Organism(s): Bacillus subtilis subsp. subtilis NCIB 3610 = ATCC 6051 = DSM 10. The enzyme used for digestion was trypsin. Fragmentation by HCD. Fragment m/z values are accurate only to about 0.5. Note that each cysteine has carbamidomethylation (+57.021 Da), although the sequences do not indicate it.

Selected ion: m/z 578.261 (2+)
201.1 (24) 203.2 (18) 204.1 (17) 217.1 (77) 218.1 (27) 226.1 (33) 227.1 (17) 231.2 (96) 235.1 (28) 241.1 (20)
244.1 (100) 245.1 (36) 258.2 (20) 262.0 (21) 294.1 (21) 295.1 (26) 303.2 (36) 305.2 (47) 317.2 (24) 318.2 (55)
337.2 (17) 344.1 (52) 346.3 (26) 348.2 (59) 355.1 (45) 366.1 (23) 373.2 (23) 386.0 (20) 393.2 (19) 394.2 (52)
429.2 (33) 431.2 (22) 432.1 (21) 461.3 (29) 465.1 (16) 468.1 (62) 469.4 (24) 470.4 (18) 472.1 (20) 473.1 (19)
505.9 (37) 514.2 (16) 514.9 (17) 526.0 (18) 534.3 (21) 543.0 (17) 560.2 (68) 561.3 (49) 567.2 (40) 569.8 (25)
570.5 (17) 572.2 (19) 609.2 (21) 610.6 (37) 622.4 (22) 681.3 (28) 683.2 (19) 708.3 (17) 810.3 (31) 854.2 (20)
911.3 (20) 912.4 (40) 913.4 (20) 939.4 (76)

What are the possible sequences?
ESEENVYSAK
Confidence: 0.99

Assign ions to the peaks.
201.1 is y2-17, 217.1 is b2, 218.1 is y2, 305.2 is y3, 318.2 is a3, 468.1 is y4, 567.2 is y5, 572.2 is b5-17, 681.3 is y6, 810.3 is y7, 939.4 is y8

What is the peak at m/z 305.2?
That's y3 at m/z 305.2, in other words the last 3 residues (SAK), charge 1+.

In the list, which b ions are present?
b2.